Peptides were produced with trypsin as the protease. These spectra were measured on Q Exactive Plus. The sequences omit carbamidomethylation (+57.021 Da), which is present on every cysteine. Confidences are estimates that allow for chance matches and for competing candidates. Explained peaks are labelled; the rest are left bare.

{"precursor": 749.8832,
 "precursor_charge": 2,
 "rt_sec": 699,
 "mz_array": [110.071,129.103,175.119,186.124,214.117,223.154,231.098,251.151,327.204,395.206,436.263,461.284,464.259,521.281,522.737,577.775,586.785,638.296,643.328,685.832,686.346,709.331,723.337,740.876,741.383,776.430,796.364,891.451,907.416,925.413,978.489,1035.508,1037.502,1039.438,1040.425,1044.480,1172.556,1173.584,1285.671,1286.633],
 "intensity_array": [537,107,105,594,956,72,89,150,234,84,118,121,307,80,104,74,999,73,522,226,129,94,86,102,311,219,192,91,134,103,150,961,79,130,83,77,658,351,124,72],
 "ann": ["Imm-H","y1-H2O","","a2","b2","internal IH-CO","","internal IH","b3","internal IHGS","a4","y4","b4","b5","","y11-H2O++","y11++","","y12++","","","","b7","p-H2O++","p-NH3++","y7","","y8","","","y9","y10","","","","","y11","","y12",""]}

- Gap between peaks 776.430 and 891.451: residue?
  The gap amounts to 115.021; the matching residue is aspartate (D) at residue mass 115.027.

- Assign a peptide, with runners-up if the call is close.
  NVIHGSDSVESARK
Estimated probability: 99%
Runners-up: none

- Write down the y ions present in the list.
  y4, y7, y8, y9, y10, y11 and y12.

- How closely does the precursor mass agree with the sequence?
  We calculate m/z 749.8841, so the error is -1.1 ppm.

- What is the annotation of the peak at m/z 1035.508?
  The peak at m/z 1035.508 comes from y10, that is, the last 10 residues (GSDSVESARK), charge 1+.